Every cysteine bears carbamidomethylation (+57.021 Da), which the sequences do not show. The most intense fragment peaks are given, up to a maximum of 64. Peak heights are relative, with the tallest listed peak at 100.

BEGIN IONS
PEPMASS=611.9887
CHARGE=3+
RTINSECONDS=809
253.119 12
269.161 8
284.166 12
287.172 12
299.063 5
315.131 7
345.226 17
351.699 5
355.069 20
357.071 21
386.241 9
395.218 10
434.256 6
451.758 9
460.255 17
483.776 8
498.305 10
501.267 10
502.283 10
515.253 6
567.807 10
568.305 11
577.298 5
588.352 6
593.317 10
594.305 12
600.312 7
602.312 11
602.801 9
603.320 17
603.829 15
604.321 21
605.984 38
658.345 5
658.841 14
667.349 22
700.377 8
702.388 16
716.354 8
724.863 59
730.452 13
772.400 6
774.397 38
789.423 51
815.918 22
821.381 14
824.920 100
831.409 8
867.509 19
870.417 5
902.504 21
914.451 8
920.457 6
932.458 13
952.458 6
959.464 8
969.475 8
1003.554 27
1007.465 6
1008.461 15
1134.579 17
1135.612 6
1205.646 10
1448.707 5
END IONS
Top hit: GKTVDQAMTISNKDVAR - 0.99
Mods: none; Formula: C75H132N24O27S; Calculated monoisotopic mass: 1832.9414 Da; Intensity explained: 66%; Bonds covered: 13 of 16; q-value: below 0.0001; From protein: Iron-sulfur cluster assembly scaffold protein IscU (iscU, Q1D2G5); Taxon: Myxococcus xanthus; Neutral mass: 1832.944 Da
Peak annotations: 824.920 -> y15 2+; 724.863 -> y13 2+; 789.423 -> y7; 605.984 -> parent-H2O 3+; 774.397 -> y14 2+; 1003.554 -> y9; 815.918 -> y15-H2O 2+; 667.349 -> y12 2+; 902.504 -> y8; 345.226 -> y3; 460.255 -> y4; 603.320 -> y11 2+; 702.388 -> y6; 658.841 -> y12-NH3 2+; 932.458 -> b9; 287.172 -> b3; 568.305 -> y10 2+ M+1; 502.283 -> y9 2+; 567.807 -> y10 2+; 395.218 -> y7 2+; 1205.646 -> y11; 501.267 -> b5; 451.758 -> y8 2+; 386.241 -> b4; 914.451 -> b9-H2O; 269.161 -> b3-H2O; 831.409 -> b8; 716.354 -> y13-NH3 2+; 315.131 -> internal DQA; 772.400 -> y7-NH3; 588.352 -> y5; 658.345 -> y12-H2O 2+; 351.699 -> y6 2+; 1448.707 -> y13

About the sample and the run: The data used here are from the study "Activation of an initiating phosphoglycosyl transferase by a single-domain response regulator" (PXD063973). Sample source (organism): Myxococcus xanthus DK 1622. Sample details: strain: DK1622 background; material: cells. The peptides come from proteins digested with trypsin. MS/MS on Orbitrap Exploris 480, fragmentation by HCD.